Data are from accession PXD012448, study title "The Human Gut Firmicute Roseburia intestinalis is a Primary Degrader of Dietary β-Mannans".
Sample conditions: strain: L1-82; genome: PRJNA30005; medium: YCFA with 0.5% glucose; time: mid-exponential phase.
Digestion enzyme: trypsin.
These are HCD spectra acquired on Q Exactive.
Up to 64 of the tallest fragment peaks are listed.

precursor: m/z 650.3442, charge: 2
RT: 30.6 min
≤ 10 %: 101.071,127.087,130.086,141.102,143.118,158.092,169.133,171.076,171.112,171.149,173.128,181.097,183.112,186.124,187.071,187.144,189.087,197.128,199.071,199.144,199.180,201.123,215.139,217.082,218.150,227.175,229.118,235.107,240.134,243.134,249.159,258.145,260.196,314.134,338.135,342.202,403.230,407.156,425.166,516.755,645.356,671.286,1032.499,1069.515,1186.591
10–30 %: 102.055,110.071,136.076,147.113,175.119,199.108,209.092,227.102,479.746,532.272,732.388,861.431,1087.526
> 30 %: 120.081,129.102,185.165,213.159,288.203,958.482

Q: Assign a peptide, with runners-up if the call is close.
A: IVEPESLEDIR [0.99]

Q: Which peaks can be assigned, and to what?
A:
175.119: y1 +R
288.203: y2 +I
403.230: y3 +D
532.272: y4 +E
645.356: y5 +L
732.388: y6 +S
861.431: y7 +E
958.482: y8 +P
479.746: y8 2+
1087.526: y9 +E
1186.591: y10 +V
213.159: b2 +IV
342.202: b3 +E
158.092: y1-NH3
1069.515: y9-H2O
185.165: a2
173.128: SL-CO internal
183.112: SL-H2O internal
189.087: ES-CO internal
199.071: ES-H2O internal
199.108: EP-CO internal
201.123: SL internal
209.092: EP-H2O internal
215.139: LE-CO internal
217.082: ES internal
227.102: EP internal
229.118: VE internal
243.134: LE internal
314.134: PES internal
671.286: PESLED internal
102.055: immonium E

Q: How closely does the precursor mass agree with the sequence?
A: Compared with the calculated m/z (650.3432), the error amounts to +1.6 ppm.